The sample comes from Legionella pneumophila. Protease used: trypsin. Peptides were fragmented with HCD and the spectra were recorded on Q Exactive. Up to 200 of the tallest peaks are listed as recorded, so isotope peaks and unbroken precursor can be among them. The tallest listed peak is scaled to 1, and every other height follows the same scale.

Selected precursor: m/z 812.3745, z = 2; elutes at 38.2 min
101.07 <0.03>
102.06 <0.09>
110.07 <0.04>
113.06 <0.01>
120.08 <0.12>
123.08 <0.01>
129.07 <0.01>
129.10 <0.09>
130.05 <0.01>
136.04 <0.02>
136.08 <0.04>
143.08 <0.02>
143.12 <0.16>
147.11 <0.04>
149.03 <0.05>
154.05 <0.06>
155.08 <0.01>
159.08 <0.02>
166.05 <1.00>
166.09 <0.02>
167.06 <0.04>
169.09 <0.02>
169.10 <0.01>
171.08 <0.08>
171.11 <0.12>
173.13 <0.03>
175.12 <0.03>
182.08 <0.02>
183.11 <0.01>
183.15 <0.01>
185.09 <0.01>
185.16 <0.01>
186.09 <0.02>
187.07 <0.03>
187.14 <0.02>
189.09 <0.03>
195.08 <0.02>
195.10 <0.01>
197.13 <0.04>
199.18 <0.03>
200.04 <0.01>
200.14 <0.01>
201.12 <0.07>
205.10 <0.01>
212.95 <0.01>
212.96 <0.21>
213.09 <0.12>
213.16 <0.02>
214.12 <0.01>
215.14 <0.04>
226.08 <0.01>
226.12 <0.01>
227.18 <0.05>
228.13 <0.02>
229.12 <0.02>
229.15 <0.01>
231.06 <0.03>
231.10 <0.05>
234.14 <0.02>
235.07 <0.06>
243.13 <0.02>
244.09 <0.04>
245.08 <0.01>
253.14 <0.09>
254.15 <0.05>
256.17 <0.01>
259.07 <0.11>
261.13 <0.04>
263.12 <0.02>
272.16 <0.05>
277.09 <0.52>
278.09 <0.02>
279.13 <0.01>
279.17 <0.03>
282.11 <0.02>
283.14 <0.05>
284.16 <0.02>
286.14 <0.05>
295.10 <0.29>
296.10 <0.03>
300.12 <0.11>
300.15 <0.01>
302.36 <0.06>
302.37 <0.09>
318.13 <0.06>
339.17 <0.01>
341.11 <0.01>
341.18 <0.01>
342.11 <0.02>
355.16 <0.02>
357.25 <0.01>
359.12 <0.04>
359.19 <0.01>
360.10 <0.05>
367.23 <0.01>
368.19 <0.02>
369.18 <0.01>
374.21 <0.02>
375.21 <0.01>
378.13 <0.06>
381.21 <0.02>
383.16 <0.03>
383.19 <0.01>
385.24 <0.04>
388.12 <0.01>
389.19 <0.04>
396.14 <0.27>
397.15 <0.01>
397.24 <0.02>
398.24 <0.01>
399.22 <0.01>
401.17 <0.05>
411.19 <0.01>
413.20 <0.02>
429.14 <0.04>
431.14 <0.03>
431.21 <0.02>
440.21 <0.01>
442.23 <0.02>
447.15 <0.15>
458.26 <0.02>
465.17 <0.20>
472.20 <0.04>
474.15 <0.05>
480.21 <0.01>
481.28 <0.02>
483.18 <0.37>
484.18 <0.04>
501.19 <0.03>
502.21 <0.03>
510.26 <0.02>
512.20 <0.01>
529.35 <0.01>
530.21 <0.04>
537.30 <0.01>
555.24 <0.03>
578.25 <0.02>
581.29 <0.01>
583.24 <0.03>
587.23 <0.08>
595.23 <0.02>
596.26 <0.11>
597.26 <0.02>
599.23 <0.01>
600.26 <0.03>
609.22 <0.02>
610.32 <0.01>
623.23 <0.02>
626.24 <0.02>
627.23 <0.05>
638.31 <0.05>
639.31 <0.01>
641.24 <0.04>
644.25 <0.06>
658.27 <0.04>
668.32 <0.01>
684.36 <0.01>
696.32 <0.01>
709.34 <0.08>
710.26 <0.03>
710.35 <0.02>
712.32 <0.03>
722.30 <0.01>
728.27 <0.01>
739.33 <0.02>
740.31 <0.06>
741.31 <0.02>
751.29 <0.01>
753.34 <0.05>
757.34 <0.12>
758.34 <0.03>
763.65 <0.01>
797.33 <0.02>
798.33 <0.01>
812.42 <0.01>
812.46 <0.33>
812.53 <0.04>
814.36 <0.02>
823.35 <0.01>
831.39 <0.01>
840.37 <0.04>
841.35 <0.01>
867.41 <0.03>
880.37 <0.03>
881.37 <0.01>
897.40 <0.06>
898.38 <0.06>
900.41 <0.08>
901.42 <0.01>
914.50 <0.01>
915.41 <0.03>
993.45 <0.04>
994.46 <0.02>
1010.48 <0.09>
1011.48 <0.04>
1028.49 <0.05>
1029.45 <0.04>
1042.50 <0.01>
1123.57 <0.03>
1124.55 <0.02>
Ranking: {"AVDDENLGTLISTEM(ox)": "high"}
Modifications: oxidation on M15 | Chemical formula: C66H110N16O29S | Matched intensity: 59% | Bond coverage: 13 of 14 | Measured neutral mass: 1622.734 Da | Termini: one end was not made by the enzyme | Residues the ladder does not order: A1-V2
Ions assigned:
mz,ion
102.06,imm. E
143.12,a(2)
159.08,internal GT
166.05,y(1)
167.06,y(1) isotope
171.08,internal ST-H2O
171.11,b(2)
173.13,internal IS-CO
183.11,internal IS-H2O
187.14,internal TL-CO
189.09,internal ST
197.13,internal TL-H2O
199.18,internal LI-CO
200.14,internal NL-CO
201.12,internal IS
215.14,internal TL
226.08,internal EN-H2O
227.18,internal LI
228.13,internal NL
231.06,internal DD
231.10,y(2)-CH4SO
244.09,internal EN
245.08,internal DE
254.15,internal LGT-H2O
272.16,internal LGT
277.09,y(2)-H2O
278.09,y(2)-H2O isotope
286.14,b(3)
295.10,y(2)
296.10,y(2) isotope
300.12,internal STE-H2O
318.13,internal STE
341.11,internal DEN-H2O
359.12,internal DEN
360.10,internal DDE
378.13,y(3)-H2O
383.16,b(4)-H2O
385.24,internal LGTL
396.14,y(3)
397.15,y(3) isotope
401.17,b(4)
431.21,internal ISTE
465.17,y(4)-H2O
472.20,internal DENL
474.15,internal DDEN
483.18,y(4)
484.18,y(4) isotope
502.21,a(5)
512.20,b(5)-H2O
530.21,b(5)
578.25,y(5)-H2O
596.26,y(5)
597.26,y(5) isotope
626.24,b(6)-H2O
627.23,b(6)-NH3
644.25,b(6)
709.34,y(6)
710.35,y(6) isotope
739.33,b(7)-H2O
740.31,b(7)-NH3
741.31,b(7)-NH3 isotope
757.34,b(7)
758.34,b(7) isotope
797.33,b(8)-NH3
798.33,b(8)-NH3 isotope
814.36,b(8)
867.41,y(8)
897.40,b(9)-H2O
898.38,b(9)-NH3
915.41,b(9)
1010.48,b(10)-H2O
1011.48,b(10)-H2O isotope
1028.49,b(10)
1123.57,b(11)-H2O
1124.55,b(11)-NH3